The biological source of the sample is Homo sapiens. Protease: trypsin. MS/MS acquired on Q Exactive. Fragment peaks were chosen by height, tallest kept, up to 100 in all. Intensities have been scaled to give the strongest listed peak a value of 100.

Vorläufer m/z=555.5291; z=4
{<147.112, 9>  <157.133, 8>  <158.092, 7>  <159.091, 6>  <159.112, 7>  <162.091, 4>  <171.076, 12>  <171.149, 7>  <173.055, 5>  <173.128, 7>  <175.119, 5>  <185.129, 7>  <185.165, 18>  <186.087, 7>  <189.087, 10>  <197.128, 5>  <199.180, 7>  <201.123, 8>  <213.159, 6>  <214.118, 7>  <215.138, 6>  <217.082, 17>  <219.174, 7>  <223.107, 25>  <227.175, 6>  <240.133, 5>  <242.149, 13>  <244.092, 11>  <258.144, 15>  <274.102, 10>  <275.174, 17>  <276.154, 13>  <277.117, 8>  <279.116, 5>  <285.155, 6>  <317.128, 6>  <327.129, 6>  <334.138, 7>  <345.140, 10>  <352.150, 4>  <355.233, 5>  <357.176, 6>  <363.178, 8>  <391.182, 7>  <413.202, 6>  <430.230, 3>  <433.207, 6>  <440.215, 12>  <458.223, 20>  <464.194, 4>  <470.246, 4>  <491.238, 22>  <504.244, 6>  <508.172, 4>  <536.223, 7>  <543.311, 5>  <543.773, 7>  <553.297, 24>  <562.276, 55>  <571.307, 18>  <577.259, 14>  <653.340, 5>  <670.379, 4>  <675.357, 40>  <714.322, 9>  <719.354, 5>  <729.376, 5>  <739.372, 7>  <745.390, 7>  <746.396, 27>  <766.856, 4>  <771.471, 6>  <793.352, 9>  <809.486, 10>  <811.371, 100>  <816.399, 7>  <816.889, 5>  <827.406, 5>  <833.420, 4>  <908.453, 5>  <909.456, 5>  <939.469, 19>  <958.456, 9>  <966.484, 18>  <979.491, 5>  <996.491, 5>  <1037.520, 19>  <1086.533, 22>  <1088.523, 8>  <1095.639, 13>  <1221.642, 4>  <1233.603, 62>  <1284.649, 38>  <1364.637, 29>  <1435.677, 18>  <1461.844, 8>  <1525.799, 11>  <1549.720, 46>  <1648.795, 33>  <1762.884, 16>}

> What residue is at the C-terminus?
It is lysine (K).

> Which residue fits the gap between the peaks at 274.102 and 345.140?
The residue mass of alanine (A) is 71.037, which matches the gap of 71.038.

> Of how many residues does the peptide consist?
19 residues long.

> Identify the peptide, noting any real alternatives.
TDGALLVNAMFFKPHWDEK
Estimated confidence: secure, 99%
Other candidates: nothing close

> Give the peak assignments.
y1 at 147.112 | int AL-CO at 157.133 | int NA-CO at 158.092 | W immonium at 159.091 | int DG at 173.055 | int AL at 185.129 | int LV-CO at 185.165 | int NA at 186.087 | a2 at 189.087 | int LL-CO at 199.180 | int LV at 213.159 | int VN at 214.118 | b2 at 217.082 | int LL at 227.175 | int GAL at 242.149 | int DGA at 244.092 | y2-H2O at 258.144 | b3 at 274.102 | y2 at 276.154 | int MF at 279.116 | int VNA at 285.155 | int NAM at 317.128 | b4-H2O at 327.129 | b4 at 345.140 | int GALL at 355.233 | int DGAL at 357.176 | y3 at 391.182 | a5 at 430.230 | b5-H2O at 440.215 | b5 at 458.223 | int NAMF at 464.194 | int PHWD at 536.223 | a6 at 543.311 | y8++ at 543.773 | b6-H2O at 553.297 | b6 at 571.307 | y4 at 577.259 | b7 at 670.379 | y5 at 714.322 | y12-NH3++ at 766.856 | y6-H2O at 793.352 | y6 at 811.371 | y7 at 939.469 | y8 at 1086.533 | y9 at 1233.603 | y10 at 1364.637 | y11 at 1435.677 | y12 at 1549.720 | y13 at 1648.795

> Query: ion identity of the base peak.
It is y6 at m/z 811.371: the last 6 residues (PHWDEK), charge 1+.